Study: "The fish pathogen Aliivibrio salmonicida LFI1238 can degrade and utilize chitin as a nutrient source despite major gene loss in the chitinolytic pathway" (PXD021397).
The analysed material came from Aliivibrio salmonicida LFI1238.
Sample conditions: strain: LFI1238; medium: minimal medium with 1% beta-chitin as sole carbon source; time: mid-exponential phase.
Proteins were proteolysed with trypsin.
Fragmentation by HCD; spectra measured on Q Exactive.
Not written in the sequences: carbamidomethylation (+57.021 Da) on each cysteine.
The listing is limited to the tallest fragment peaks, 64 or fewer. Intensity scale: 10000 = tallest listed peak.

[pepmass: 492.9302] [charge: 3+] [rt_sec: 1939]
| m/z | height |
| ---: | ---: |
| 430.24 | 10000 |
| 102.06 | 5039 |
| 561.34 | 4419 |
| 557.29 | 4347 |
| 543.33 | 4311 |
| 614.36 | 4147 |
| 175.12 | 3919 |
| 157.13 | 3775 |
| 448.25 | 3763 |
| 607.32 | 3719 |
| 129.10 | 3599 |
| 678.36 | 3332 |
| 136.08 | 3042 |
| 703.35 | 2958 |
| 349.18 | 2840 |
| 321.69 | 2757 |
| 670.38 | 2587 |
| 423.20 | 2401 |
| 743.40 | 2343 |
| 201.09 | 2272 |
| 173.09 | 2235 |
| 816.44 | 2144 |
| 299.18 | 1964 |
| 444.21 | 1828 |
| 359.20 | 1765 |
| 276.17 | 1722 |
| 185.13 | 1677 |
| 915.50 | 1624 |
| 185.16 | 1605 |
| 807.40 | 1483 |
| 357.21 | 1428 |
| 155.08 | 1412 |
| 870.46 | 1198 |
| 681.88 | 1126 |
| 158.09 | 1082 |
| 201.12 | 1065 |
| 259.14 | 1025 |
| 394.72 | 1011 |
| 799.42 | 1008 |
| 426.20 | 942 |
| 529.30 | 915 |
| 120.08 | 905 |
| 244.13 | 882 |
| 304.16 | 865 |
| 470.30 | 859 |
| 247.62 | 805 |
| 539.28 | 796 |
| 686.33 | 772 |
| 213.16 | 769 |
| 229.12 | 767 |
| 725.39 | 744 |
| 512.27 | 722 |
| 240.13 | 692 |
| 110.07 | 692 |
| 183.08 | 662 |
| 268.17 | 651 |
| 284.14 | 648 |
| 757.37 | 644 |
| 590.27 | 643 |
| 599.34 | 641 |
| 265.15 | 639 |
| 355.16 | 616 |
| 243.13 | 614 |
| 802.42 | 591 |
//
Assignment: AEKDLIEAIAM(+15.99)TR 99%
Mods: oxidation on M11
Molecular formula: C62H109N17O22S
Theoretical neutral mass: 1475.7654 Da
Mass error: +2.3 ppm
Share of listed intensity explained: 56%
Bonds covered: 10 of 12
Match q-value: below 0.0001
Protein: Biotin carboxylase (accC, B6ENA2)
Organism: Aliivibrio salmonicida
Observed mass: 1475.769 Da
Annotation: y4-CH4SO 430.24, E immonium 102.06, b5 557.29, y5-CH4SO 543.33, y6-CH4SO 614.36, y1 175.12, y5 607.32, y6 678.36, b6 670.38, y3 423.20, y7-CH4SO 743.40, b2 201.09, a2 173.09, b4 444.21, y3-CH4SO 359.20, y2 276.17, y7 807.40, internal KDL 357.21, b8 870.46, y1-NH3 158.09, y2-NH3 259.14, b7 799.42, b4-H2O 426.20, a5 529.30, y5 2+ 304.16, internal KDLI 470.30, y4 2+ 247.62, b5-H2O 539.28, b2-H2O 183.08
Probable co-eluting peptide: IGNRFDLVLVSSR/3 at m/z 492.62, with y3 349.18, y4 448.25, y5 561.34, b6 703.35, b7 816.44, b8 915.50